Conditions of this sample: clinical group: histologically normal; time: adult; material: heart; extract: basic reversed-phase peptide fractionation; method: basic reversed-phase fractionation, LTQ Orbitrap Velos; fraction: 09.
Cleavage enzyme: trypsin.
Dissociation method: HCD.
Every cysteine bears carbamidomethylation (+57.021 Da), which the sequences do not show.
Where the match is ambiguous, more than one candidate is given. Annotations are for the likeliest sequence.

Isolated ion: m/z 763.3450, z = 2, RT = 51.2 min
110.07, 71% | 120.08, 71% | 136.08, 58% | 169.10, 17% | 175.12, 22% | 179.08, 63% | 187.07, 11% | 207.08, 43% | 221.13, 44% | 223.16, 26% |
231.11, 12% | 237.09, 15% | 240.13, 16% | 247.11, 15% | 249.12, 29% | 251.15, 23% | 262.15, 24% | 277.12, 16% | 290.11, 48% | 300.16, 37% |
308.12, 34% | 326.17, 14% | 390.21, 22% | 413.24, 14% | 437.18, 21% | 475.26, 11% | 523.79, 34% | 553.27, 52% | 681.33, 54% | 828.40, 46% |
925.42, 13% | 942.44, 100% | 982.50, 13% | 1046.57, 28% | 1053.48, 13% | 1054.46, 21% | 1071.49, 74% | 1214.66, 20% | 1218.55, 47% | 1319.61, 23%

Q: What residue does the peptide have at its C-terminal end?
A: Arginine (R).

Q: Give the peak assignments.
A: y7 (942.44) | y8 (1071.49) | immonium F (120.08) | a1 (179.08) | immonium Y (136.08) | y5 (681.33) | y4 (553.27) | b2-H2O (290.11) | y9 (1218.55) | y6 (828.40) | int TF-CO (221.13) | b1 (207.08) | b2 (308.12) | int TF (249.12) | y2 (262.15) | y10 (1319.61) | y3 (390.21) | y1 (175.12) | y8-NH3 (1054.46) | b3-H2O (437.18) | int FE (277.12) | y7-NH3 (925.42) | y8-H2O (1053.48) | int TF-H2O (231.11)

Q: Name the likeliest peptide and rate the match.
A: (carb)-YTFENFQYQSR
Confidence in the match: very high

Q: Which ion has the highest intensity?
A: At m/z 942.44 the ion is y7, which denotes the last 7 residues (NFQYQSR), charge 1+.

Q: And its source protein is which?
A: Myozenin-2 (MYOZ2, Q9NPC6), residues 68 to 78.

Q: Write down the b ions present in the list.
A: b1 and b2.